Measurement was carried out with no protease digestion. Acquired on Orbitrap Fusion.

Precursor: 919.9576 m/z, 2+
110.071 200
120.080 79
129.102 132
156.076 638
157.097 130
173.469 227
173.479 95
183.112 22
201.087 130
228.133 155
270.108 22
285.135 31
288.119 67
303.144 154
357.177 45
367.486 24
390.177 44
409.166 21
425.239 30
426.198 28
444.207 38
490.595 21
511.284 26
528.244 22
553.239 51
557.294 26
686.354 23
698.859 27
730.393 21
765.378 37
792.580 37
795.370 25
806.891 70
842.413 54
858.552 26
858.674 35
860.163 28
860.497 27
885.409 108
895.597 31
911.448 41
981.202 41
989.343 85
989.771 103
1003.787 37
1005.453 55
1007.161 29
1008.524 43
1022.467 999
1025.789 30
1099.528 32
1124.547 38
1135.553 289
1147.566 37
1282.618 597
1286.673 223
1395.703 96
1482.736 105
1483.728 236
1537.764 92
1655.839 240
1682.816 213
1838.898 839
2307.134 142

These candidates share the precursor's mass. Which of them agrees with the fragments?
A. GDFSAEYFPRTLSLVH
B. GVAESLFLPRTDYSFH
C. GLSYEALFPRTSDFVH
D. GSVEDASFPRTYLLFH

Answer: B, GVAESLFLPRTDYSFH. Series b and y, matched ions: 2 for A, 17 for B, 2 for C and 3 for D.

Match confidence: high, 99%
Annotation:
- 1022.467: y8
- 1838.898: precursor
- 156.076: y1
- 1282.618: y10
- 1135.553: y9
- 1286.673: b12
- 1682.816: y14
- 110.071: Imm-H
- 228.133: b3
- 303.144: y2
- 129.102: a2
- 201.087: internal-AE
- 157.097: b2
- 1482.736: y12
- 1395.703: y11
- 120.080: Imm-F
- 288.119: internal-AES
- 842.413: b15^2
- 553.239: y4
- 357.177: b4
- 390.177: y3
- 911.448: precursor-17^2
- 444.207: b5
- 285.135: y2-18
- 426.198: b5-18
- 557.294: b6
- 686.354: b7-18
- 270.108: internal-AES-18